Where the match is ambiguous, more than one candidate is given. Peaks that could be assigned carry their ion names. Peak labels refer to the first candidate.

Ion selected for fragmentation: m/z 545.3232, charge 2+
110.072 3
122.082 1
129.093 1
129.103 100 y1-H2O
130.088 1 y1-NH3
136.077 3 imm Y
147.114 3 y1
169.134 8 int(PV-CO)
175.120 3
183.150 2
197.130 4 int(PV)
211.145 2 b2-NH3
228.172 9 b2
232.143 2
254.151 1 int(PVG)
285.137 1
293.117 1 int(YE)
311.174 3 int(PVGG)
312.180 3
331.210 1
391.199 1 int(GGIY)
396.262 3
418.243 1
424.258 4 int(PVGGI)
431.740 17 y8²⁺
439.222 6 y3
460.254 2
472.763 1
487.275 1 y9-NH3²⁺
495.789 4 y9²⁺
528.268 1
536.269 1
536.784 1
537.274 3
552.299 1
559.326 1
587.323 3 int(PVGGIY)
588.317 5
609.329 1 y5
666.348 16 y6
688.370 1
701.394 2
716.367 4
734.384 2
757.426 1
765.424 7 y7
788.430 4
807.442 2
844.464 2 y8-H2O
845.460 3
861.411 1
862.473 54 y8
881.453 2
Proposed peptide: VKPVGGIYEK
Confidence in the match: 99%
PTMs: none | Chemical formula: C51H84N12O14 | Share of listed intensity explained: 81% | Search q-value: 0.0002
Probably co-isolated: GSGTSIQEVGR (2+), giving y1 at 175.12, y2 at 232.14, y3 at 331.21, y4 at 460.25, y5 at 588.32, y6 at 701.39, y7 at 788.43

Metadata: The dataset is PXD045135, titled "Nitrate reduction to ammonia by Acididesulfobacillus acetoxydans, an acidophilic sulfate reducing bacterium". The sample is from Acididesulfobacillus acetoxydans. Conditions of this sample: strain: DSM 29876; material: cells; medium: anoxic basal medium with glycerol and yeast extract; time: mid-exponential phase; treatment: nitrate as electron acceptor (20 mM nitrate). Digest: trypsin. The instrument in this experiment was Orbitrap Exploris 480; ions were fragmented by HCD.